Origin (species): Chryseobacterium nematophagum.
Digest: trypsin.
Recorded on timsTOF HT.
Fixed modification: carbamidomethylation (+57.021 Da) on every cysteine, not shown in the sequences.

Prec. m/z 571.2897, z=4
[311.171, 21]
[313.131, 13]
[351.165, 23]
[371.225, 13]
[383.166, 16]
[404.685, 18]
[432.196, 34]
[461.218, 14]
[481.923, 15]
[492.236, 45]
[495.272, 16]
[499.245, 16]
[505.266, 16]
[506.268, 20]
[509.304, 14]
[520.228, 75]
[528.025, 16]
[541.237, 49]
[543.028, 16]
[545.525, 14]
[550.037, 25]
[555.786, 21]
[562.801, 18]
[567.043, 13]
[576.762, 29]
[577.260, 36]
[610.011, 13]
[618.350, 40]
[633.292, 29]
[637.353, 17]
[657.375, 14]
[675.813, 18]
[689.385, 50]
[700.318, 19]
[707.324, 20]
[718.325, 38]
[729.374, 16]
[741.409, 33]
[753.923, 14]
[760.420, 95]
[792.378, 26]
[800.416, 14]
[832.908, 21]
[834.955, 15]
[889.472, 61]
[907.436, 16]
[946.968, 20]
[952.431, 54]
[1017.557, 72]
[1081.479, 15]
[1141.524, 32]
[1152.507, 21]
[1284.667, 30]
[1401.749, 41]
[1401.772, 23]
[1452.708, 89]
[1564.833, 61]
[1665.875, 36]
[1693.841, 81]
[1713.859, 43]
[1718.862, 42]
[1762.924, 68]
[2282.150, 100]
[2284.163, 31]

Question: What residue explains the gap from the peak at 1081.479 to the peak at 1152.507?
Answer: A difference of 71.028 is observed; it matches alanine (A), residue mass 71.037.

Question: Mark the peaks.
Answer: 505.27 [y_5], 618.35 [y_6 +L], 689.39 [y_7 +A], 760.42 [y_8 +A], 889.47 [y_9 +E], 1017.56 [y_10 +K], 1401.75 [y_14], 1564.83 [y_15 +Y], 1665.88 [y_16 +T], 1762.92 [y_17 +P], 383.17 [b_4], 520.23 [b_5 +H], 718.33 [b_7 +PT], 952.43 [b_9 +YA], 1081.48 [b_10 +E], 541.24 [b_10++], 1152.51 [b_11 +A], 576.76 [b_11++], 633.29 [b_12++ +I], 832.91 [b_16++], 946.97 [b_18++ +LD], 700.32 [b_7-H2O], 432.20 [b_8-H2O++], 492.24 [a_5], 567.04 [precursor-NH3++++], 2282.15 [precursor], 577.26 [b_11++ M+1]

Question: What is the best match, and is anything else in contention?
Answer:
#1 SSHAHPTYAEAIKEAALDATAK - 0.99

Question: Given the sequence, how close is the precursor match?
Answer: Theory gives m/z 571.2907; the error is then -1.8 ppm.

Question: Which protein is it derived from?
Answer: Dihydrolipoyl dehydrogenase (lpdA, A0A3M7TIV1), residues 441 to 462.